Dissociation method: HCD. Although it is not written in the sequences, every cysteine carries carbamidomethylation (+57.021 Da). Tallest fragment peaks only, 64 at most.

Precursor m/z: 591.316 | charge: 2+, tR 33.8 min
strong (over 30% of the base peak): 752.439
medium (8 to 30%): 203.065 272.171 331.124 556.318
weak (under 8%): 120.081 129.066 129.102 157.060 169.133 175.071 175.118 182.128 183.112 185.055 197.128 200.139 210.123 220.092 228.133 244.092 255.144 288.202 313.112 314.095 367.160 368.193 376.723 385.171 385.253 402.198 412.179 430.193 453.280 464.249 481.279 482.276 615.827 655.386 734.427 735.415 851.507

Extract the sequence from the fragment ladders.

The precursor appears at m/z 591.316 with charge 2+; its neutral mass is 1180.617 Da.

y series (read from the C-terminus; start 19.018, water plus a proton):
y1 175.118: +156.100 = R
y2 272.171: +97.053 = P
y3 385.253: +113.082 = L/I
y5 556.318: +171.065 = a gap (could be G + N, in either order)
y6 655.386: +99.068 = V
y7 752.439: +97.053 = P
y8 851.507: +99.068 = V
Final y -> MH+: 330.12 = a gap, left open

b fragments, read from the N-terminus, starting with one proton (1.007):
b2 203.065: +202.058 = a gap (could be A + M, or D + S, in either order)
b3 331.124: +128.059 = Q
b4 430.193: +99.069 = V

These singly charged ions give only part of the sequence: {202.058}QVPV{171.065}LPR. I and L are not distinguished.

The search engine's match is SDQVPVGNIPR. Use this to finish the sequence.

Gap 202.058 -> SD (202.059)
Gap 171.065 -> GN (171.064)
Whole peptide: calculated 1180.620 Da, measured 1180.617.

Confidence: 99%
Fragment ions: int. VP-28 (169.133), a2 (175.071), y1 (175.118), b2-18 (185.055), int. VP (197.128), int. QV-28 (200.139), b2 (203.065), int. QV (228.133), int. DQ (244.092), y2-17 (255.144), y2 (272.171), b3-18 (313.112), b3-17 (314.095), b3 (331.124), int. PVGN (368.193), y7(2+) (376.723), y3 (385.253), a4 (402.198), b4-18 (412.179), b4 (430.193), int. PVGNI (481.279), y4-17 (482.276), y5 (556.318), y6 (655.386), y7-17 (735.415), y7 (752.439), y8 (851.507)